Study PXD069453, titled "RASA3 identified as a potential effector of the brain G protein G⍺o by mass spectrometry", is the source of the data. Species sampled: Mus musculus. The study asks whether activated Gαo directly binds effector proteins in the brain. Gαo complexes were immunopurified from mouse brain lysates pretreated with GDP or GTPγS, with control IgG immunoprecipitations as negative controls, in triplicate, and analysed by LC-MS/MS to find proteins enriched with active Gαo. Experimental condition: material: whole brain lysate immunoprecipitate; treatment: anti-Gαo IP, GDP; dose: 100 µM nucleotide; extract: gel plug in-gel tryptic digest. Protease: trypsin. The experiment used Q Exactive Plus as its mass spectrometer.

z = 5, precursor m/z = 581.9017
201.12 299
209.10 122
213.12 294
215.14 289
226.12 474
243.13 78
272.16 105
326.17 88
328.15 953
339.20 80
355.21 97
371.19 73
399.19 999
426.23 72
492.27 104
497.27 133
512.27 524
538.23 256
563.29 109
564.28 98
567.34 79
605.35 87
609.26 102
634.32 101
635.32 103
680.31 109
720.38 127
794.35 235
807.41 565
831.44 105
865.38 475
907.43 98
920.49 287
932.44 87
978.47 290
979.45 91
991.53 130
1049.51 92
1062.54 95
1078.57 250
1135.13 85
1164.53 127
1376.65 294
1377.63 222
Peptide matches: {"(+42.01)-VADALANAAGHLDDLPGALSALSDLHAHK": "weak"}
Precursor neutral mass: 2904.472 Da
Explained peaks: internal-LS = 201.12, internal-HA = 209.10, b2+ = 213.12, internal-PGA = 226.12, internal-ALS = 272.16, internal-DLP = 326.17, b3+ = 328.15, internal-LPGA = 339.20, y3+ = 355.21, a4+ = 371.19, b4+ = 399.19, y4+ = 492.27, internal-PGALSA = 497.27, b5+ = 512.27, y5+ = 605.35, b14-NH3++ = 680.31, y6+ = 720.38, y7+ = 807.41, y8+ = 920.49, y9+ = 991.53, y10+ = 1078.57, b14+ = 1376.65